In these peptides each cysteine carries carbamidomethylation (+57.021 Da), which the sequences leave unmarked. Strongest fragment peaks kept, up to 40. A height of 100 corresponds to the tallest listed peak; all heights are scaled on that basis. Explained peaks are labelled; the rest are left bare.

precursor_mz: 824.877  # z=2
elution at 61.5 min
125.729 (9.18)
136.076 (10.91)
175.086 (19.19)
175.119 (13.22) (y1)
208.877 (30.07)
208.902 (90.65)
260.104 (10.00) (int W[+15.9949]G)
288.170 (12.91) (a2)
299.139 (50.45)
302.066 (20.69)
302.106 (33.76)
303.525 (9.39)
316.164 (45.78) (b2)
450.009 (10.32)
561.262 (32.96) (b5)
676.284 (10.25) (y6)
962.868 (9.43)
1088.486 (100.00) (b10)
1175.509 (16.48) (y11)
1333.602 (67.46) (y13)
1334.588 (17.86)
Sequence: IW[+15.9949]GTSPDSIDAAEDR [40%]
Neutral mass: 1647.739 Da

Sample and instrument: Biological source: Arabidopsis thaliana. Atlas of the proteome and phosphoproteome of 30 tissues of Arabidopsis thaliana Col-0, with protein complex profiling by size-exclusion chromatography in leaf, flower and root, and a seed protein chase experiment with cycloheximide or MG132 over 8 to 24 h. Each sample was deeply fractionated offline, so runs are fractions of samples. The sample: strain: Columbia-0; genotype: wild type. Digestion: trypsin. Measured on Q Exactive HF (HCD).